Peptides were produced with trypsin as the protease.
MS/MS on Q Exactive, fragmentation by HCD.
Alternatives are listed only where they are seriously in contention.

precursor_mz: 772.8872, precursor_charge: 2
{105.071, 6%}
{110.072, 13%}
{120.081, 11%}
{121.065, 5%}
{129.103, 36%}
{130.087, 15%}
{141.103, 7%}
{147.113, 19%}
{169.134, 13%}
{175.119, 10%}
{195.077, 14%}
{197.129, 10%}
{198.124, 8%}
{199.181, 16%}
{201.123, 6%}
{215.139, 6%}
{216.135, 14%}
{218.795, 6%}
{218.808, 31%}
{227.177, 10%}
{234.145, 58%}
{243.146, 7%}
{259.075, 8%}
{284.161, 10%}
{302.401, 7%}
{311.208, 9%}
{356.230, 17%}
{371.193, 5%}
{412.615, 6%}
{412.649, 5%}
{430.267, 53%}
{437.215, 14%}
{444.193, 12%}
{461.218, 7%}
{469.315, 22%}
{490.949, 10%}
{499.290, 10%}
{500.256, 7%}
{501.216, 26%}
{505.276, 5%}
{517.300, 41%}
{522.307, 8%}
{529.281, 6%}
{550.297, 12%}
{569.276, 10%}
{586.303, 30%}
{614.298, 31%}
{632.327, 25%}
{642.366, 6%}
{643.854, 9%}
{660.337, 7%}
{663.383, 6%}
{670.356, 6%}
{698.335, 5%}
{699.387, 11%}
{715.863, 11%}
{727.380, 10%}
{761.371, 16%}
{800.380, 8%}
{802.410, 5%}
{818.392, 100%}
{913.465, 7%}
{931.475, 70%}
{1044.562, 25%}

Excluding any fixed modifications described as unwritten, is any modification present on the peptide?
Yes, this peptide has cyclisation to pyroglutamate on the N-terminus, oxidation on M2 and a diglycine remnant of ubiquitin on K3.

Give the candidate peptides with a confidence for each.
[-17.0265]-QM[+15.9949]K[+114.0429]LLGEDSPVSK
Conf.: 99%
Competing matches: none

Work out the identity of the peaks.
129.103 y1-H2O
130.087 y1-NH3
147.113 y1
169.134 internal PV-CO
195.077 b2-CH4SO
197.129 internal PV
199.181 internal LL-CO
216.135 y2-H2O
227.177 internal LL
234.145 y2
259.075 b2
284.161 internal SPV
356.230 internal K[+114.0429]L
371.193 internal SPVS
430.267 y4
437.215 b3-CH4SO
469.315 internal K[+114.0429]LL
499.290 y5-H2O
501.216 b3
517.300 y5
550.297 b4-CH4SO
586.303 a4
614.298 b4
632.327 y6
643.854 y11++
663.383 b5-CH4SO
699.387 a5
727.380 b5
761.371 y7
800.380 y8-H2O
818.392 y8
913.465 y9-H2O
931.475 y9
1044.562 y10

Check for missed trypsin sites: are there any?
No missed sites.

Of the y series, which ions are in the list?
y1, y2, y4, y5, y6, y7, y8, y9, y10 and y11.